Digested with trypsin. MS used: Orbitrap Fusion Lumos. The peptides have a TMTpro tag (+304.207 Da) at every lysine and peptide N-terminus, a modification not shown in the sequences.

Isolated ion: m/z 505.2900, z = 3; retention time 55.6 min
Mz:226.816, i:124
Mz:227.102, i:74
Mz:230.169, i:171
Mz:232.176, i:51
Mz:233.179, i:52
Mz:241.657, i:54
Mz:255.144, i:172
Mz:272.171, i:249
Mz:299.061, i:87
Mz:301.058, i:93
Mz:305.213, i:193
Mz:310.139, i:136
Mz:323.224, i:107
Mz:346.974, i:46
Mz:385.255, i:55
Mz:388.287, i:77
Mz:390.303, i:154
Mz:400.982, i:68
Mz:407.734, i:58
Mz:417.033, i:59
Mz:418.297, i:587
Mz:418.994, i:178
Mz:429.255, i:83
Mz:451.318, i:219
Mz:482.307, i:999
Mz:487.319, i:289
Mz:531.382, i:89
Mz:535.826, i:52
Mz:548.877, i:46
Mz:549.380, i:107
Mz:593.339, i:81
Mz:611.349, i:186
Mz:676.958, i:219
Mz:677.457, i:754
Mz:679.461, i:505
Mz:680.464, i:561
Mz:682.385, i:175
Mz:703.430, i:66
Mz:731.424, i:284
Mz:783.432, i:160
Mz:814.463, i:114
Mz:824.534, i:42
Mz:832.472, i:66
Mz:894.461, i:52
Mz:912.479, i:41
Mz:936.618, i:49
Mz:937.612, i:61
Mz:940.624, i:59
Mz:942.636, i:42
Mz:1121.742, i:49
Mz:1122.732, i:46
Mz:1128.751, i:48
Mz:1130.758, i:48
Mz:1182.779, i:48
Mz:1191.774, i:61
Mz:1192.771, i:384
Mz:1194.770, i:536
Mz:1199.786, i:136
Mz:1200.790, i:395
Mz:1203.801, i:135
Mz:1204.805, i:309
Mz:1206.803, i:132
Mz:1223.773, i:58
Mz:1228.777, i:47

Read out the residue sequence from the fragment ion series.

Neutral precursor mass: 1512.848 Da, from m/z 505.2900 at charge 3+.

y series, reading in from the C-terminus, initial value water plus a proton (19.018):
y2 272.171: +253.153 = maybe P + R; order not shown
y3 385.255: +113.084 = L/I
y4 482.307: +97.052 = P
y5 611.349: +129.042 = E
y6 682.385: +71.036 = A
y7 783.432: +101.047 = T
y8 912.479: +129.047 = E
Subtract the last y ion from the whole peptide (MH+): 601.38 = a stretch that the mass alone does not identify

Reading from the N-terminal end, the b series starts at a proton (1.007):
b1 418.297: +417.290 = L/I with the terminal +304.21
b 731.424: +313.127 = a stretch that the mass alone does not identify
b 832.472: +101.048 = T

Between the cleavages of b 418.297 and y 912.479, by the precursor mass: 184.09 = maybe P + S; order not shown

What the steps support is L{184.09}ETAEPL{253.153}; they leave the rest open. L = Leu or Ile.

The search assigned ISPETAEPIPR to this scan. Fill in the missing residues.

SP weighs 184.085, for the gap of 184.09.
PR weighs 253.154, for the gap of 253.153.
Its calculated mass is 1512.847 Da, and the precursor gives 1512.848.

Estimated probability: 0.99
Peaks accounted for: {"272.171": "y2+", "385.255": "y3+", "482.307": "y4+", "241.657": "y4++", "611.349": "y5+", "682.385": "y6+", "783.432": "y7+", "912.479": "y8+", "418.297": "b1+", "731.424": "b4+", "832.472": "b5+", "255.144": "y2-NH3+", "593.339": "y5-H2O+", "894.461": "y8-H2O+", "487.319": "b2-H2O+", "814.463": "b5-H2O+", "390.303": "a1+", "703.430": "a4+", "305.213": "cleaved tag"}